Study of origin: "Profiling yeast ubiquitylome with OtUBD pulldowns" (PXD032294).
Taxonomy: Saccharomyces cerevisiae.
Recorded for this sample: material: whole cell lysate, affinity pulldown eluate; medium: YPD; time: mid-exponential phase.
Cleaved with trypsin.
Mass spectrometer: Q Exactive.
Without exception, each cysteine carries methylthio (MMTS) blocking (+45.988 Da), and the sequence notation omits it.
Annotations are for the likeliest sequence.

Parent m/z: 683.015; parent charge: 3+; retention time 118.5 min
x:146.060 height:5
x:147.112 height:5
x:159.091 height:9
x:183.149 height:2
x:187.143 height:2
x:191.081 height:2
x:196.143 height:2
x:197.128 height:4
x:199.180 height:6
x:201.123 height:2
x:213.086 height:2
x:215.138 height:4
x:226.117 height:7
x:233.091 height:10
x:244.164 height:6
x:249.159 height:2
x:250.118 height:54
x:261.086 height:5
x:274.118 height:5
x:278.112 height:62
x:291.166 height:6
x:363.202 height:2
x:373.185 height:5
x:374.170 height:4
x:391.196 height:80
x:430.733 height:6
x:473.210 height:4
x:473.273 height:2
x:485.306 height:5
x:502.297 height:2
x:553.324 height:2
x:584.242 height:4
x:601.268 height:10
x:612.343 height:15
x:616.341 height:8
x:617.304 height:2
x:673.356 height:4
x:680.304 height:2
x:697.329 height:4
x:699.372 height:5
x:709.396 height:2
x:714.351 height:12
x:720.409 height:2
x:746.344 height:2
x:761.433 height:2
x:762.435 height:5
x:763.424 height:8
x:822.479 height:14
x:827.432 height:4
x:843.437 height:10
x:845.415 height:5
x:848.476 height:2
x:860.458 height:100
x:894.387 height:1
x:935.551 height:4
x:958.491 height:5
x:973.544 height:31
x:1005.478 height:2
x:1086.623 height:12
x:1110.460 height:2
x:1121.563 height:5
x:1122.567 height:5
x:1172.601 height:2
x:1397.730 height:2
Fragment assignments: 147.112 y1, 159.091 Imm-W, 250.118 a2, 261.086 b2-NH3, 278.112 b2, 373.185 internal SWV, 617.304 y5, 699.372 y12 2+, 746.344 y6, 845.415 y7, 958.491 y8, 1172.601 y10, 1397.730 y12
Plausible peptides: {"YNSWVPKDVLVEHGFEK": "99%"}
Chemical formula: C96H139N23O27; Calculated monoisotopic mass: 2046.0211 Da; Share of listed intensity explained: 27%; Backbone bonds with an ion: 8 of 16; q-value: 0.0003; Protein match: [NU+] prion formation protein 1 (NEW1, Q08972); Residues: 970-986; Organism: Saccharomyces cerevisiae; Neutral mass: 2046.023 Da; Stretches of unproven order: Y1-N2, S3-V5, P6-K7, D8-V9, H13-E16
Probably co-isolated: NYIIPFNNQIK (2+, m/z 682.37): 391.196 b3, 502.297 y4, 616.341 y5, 860.458 y7, 973.544 y8, 1086.623 y9